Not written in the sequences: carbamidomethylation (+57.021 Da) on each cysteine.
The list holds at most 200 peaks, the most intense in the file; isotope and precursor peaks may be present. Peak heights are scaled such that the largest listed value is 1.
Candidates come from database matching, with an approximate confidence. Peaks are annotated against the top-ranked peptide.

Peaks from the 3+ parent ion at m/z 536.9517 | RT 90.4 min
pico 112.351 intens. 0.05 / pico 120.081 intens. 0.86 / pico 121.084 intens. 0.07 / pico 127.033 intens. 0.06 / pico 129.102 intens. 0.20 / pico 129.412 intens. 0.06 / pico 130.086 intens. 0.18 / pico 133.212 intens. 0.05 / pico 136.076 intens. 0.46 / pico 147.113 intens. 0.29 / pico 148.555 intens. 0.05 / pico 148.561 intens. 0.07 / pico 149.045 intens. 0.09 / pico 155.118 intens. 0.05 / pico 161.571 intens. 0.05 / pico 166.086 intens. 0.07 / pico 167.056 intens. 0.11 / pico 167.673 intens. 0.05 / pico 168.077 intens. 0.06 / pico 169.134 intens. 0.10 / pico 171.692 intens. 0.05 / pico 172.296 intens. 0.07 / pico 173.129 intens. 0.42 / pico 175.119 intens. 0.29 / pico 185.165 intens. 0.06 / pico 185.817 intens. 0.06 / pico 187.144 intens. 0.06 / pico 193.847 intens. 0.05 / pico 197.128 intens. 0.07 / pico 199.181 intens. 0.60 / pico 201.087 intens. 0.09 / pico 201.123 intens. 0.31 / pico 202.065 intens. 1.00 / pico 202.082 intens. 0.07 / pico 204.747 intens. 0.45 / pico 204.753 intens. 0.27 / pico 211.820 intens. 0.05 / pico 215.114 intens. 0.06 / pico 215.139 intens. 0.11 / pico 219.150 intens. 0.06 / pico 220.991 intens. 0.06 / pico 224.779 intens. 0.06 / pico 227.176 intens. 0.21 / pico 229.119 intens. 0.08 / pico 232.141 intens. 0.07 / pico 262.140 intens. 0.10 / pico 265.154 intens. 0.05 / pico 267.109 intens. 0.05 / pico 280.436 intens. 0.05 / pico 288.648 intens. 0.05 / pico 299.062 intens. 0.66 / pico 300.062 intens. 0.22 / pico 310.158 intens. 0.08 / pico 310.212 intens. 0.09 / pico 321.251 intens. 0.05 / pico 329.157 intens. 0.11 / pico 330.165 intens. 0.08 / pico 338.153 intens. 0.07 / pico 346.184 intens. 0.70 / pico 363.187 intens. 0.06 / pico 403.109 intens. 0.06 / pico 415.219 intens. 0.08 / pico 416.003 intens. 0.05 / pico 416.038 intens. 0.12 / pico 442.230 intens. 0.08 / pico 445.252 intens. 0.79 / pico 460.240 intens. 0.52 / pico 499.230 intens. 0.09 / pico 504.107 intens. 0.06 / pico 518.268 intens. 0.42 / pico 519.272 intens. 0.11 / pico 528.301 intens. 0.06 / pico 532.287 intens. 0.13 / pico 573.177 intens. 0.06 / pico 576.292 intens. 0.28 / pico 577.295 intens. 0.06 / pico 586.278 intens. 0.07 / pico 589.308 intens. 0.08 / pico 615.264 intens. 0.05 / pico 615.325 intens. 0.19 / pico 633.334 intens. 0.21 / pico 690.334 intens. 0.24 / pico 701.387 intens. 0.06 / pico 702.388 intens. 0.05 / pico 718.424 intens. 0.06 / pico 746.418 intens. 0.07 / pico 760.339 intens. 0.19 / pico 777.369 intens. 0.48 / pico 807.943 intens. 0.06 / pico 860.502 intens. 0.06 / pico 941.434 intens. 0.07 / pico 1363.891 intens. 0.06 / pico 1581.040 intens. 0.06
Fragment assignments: [(445.25, "y4+"), (346.18, "y3+"), (199.18, "a2+"), (777.37, "y7+"), (136.08, "Y immonium"), (175.12, "y1+"), (576.29, "y5+"), (690.33, "y6+"), (227.18, "b2+"), (760.34, "y7-NH3+"), (329.16, "y3-NH3+"), (310.21, "b3-H2O+"), (330.17, "TVE internal"), (232.14, "y2+"), (701.39, "b6-H2O+"), (577.30, "y5+ isotope"), (215.11, "y2-NH3+"), (288.65, "y5++"), (702.39, "b6-H2O+ isotope")]
Potential peptides:
- LLTVEYLSNMVNGR (confidence 0.99)
Modified residues: none
Calculated monoisotopic mass: 1607.8341 Da
Share of listed intensity explained: 32%
Bond coverage: 8 of 13
Precursor neutral mass: 1607.833 Da
Apparently also in the isolation window: VREFTLAEIEHFVDPTDK (4+), giving y1+ 147.11, y2+ 262.14, y3+ 363.19, y4+ 460.24, b4+ 532.29, b5+ 633.33, b6+ 746.42

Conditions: Digestion enzyme: trypsin. The mass spectrometer used for acquisition was Q Exactive.